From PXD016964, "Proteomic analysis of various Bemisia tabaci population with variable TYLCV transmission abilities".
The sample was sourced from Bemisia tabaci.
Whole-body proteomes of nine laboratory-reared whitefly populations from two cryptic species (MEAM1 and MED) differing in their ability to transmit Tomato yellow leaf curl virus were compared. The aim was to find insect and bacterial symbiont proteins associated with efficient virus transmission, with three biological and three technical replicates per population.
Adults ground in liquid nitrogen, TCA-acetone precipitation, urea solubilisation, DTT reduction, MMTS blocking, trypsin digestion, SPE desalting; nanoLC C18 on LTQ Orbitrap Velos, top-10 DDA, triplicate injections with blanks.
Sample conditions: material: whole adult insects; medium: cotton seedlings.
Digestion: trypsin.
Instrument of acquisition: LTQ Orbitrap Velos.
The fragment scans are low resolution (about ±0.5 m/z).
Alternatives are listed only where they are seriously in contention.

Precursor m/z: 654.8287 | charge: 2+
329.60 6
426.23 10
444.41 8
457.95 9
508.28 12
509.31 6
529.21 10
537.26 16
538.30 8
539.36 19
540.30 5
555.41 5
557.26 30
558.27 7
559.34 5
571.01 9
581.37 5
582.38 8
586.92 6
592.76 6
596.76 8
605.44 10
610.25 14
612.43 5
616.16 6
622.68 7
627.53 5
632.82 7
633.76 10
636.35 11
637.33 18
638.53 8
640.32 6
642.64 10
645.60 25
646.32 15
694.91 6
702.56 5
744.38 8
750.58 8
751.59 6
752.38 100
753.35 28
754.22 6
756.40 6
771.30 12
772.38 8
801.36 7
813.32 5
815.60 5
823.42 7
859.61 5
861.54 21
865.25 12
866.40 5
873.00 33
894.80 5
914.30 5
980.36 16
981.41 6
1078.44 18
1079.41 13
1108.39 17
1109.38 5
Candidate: VTGADIPM[Oxidation]PYTK
Posterior probability: 99%
Precursor error: -0.2 ppm
Intensity explained: 44%
Cleavages seen: 6 of 11
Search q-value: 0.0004
Order taken from the database: G3-A4, P7-M8, P9-K12
Assignments: {"426.23": "b5-H2O", "508.28": "y4", "539.36": "b6-H2O", "540.30": "b6-H2O+i", "557.26": "b6", "558.27": "b6+i", "605.44": "y11(2+)", "636.35": "b7-H2O", "645.60": "p-H2O(2+)", "752.38": "y6", "753.35": "y6+i", "801.36": "b8", "865.25": "y7", "866.40": "y7+i", "980.36": "y8", "981.41": "y8+i", "1108.39": "y10", "1109.38": "y10+i"}